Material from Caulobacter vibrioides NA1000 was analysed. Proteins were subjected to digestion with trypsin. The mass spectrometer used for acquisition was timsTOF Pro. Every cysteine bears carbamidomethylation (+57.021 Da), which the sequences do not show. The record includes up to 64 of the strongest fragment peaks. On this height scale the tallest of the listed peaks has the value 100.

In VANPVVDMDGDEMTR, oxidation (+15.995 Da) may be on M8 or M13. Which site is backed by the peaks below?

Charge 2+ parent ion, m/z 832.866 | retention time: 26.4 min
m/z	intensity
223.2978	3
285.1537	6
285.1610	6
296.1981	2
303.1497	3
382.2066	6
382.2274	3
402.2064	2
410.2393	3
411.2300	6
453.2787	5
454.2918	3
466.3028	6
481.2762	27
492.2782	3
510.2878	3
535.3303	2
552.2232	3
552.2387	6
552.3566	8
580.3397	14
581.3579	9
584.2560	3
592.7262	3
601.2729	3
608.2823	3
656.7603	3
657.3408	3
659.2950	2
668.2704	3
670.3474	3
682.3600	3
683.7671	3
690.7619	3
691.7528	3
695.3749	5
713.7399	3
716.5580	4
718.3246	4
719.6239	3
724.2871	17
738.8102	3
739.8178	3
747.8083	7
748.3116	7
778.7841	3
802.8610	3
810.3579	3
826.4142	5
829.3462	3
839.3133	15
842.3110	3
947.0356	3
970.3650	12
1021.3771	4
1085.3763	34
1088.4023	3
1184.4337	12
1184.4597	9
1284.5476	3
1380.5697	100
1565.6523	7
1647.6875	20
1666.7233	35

The site of modification is M13; the peptide is VANPVVDMDGDEM(+15.99)TR. Supporting ion data: y4 at 552.2387, y6 at 724.2871 and y7 at 839.3133. Fit: M13, not M8.

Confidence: very strong
Matched peaks: y12 1380.5697, y9 1085.3763, b5 481.2762, y6 724.2871, y7 839.3133, b6 580.3397, y8 970.3650, y10 1184.4597, y14 1565.6523, y13^2 13C 748.3116, y13^2 747.8083, b3 285.1537, y4 552.2387, b4 382.2066, b8 826.4142, b7 695.3749, a5 453.2787, y9-CH4SO 1021.3771, int. NPVV 410.2393, y10^2 592.7262, y13-H2O^2 738.8102